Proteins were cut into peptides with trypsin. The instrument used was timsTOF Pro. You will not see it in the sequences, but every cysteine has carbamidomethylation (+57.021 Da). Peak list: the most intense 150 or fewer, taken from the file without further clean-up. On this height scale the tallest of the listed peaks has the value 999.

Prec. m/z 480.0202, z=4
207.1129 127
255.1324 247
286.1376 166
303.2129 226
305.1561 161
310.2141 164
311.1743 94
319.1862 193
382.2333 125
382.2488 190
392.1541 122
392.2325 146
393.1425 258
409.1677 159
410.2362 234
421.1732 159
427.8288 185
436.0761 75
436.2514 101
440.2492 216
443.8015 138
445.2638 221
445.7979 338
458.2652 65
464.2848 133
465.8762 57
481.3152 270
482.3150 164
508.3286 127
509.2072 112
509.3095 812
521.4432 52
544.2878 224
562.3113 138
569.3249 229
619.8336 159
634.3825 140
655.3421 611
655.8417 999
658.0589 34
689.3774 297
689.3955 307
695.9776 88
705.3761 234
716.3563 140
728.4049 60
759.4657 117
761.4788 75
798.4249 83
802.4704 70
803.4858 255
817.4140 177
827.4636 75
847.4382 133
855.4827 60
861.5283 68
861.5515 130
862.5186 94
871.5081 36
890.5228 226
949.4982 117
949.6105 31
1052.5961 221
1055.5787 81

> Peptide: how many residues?
A total of 18 residues.

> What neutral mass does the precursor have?
1916.052 Da [(m/z − 1.00728) × 4].

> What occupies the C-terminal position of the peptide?
That is arginine (R).

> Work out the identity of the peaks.
m/z 303.2129: y(2) +KR
m/z 689.3955: y(5) +KEE
m/z 802.4704: y(6) +L
m/z 445.2638: y(7)^2 +S
m/z 1052.5961: y(8) +Y
m/z 562.3113: y(9)^2 +A
m/z 619.8336: y(10)^2 +D
m/z 655.3421: y(11)^2 +A
m/z 311.1743: b(4)
m/z 410.2362: b(5) +V
m/z 509.3095: b(6) +V
m/z 871.5081: y(7)-H2O
m/z 436.2514: y(7)-H2O^2
m/z 392.2325: b(5)-H2O
m/z 382.2488: a(5)
m/z 481.3152: a(6)
m/z 421.1732: int(ADAY)
m/z 458.2652: int(SLKE)
m/z 482.3150: a(6) 13C

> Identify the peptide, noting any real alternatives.
1) VGGPVVVADAYSLKEEKR [0.99]

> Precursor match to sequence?
The m/z calculates to 480.0165, so the error is +7.8 ppm.